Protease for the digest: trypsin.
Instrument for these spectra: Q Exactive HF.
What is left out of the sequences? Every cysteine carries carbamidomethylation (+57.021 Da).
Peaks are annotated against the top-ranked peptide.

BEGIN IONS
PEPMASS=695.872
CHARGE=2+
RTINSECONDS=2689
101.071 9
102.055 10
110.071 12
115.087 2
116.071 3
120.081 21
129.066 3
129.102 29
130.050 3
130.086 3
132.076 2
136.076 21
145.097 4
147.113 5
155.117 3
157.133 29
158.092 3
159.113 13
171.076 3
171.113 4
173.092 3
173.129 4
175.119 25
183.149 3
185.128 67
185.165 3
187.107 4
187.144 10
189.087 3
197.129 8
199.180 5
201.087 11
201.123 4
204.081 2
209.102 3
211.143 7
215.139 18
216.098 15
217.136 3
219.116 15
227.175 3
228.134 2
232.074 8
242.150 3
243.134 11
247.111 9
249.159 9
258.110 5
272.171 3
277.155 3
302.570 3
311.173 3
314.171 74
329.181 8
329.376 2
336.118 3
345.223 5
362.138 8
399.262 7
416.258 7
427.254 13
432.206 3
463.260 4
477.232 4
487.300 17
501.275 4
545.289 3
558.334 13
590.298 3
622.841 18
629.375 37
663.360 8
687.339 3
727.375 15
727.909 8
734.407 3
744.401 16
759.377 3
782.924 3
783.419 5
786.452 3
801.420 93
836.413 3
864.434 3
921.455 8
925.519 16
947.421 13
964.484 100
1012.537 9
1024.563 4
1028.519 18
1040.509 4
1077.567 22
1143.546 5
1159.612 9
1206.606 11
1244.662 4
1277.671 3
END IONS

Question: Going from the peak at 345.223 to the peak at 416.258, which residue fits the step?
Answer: The difference is 71.035, which corresponds to alanine (A), residue mass 71.037.

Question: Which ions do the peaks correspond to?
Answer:
mz,ion
175.119,y1
345.223,y3
416.258,y4
487.300,y5
558.334,y6
629.375,y7
744.401,y8
801.420,y9
964.484,y10
1077.567,y11
1206.606,y12
185.128,b2
314.171,b3
427.254,b4
158.092,y1-NH3
727.375,y8-NH3
783.419,y9-H2O
157.133,a2
399.262,a4
101.071,internal AG-CO
129.066,internal AG
171.113,internal GI
173.092,internal AE-CO
201.087,internal AE
215.139,internal EL-CO
242.150,internal AGI
243.134,internal EL
249.159,internal LY-CO
258.110,internal DAA
277.155,internal LY
336.118,internal YGD
477.232,internal AELY
102.055,immonium E
136.076,immonium Y

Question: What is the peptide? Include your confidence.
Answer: LAELYGDAAAAGIR
Posterior probability: 0.99
Close rivals: none in contention

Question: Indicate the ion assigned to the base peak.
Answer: At m/z 964.484 the ion is y10, which denotes the last 10 residues (YGDAAAAGIR), charge 1+.